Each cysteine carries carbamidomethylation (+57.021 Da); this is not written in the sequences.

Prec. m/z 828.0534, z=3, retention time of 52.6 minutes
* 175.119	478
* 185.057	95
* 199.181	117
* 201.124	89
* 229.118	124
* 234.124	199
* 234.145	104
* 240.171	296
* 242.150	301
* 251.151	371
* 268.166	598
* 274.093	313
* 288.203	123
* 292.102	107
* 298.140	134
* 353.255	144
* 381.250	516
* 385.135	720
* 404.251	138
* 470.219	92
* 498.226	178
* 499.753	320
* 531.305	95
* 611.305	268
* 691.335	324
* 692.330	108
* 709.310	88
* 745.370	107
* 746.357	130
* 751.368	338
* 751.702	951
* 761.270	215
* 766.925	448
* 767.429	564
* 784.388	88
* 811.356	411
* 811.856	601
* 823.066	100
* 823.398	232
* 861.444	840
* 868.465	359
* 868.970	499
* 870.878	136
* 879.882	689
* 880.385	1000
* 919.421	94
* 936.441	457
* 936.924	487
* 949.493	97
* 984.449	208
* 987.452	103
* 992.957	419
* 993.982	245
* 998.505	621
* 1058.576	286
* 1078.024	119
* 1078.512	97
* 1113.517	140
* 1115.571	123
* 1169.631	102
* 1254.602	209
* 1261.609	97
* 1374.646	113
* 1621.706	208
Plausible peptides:
#1 DDPGILIHSCNFDHGLCGWIR - secure, 99%
Mods: only the fixed ones; Intensity explained: 52%; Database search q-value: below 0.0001; Observed mass: 2481.138 Da; Order not fixed by the main ion series: S9-C10, N11-F12, G15-L16, G18-W19
Peaks accounted for:
mz,ion
880.39,y14²⁺ isotope
861.44,b8
385.14,b4
879.88,y14²⁺
998.51,y8
811.86,b14²⁺ isotope
268.17,int(PGI)
381.25,int(PGIL)
175.12,y1
992.96,y16²⁺
811.36,b14²⁺
751.37,y19³⁺
691.34,y5
499.75,y8²⁺
611.31,b6
984.45,y16-NH3²⁺
1621.71,b14
498.23,b5
1113.52,y9
870.88,y14-H2O²⁺
288.20,y2
1078.02,y18²⁺
1374.65,y11
531.31,y4

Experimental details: Sample organism: Mus musculus. Recorded for this sample: strain: GAN-KP gastric cancer cells; material: extracellular vesicles from conditioned medium. The sample was digested using trypsin. Instrument of acquisition: Q Exactive.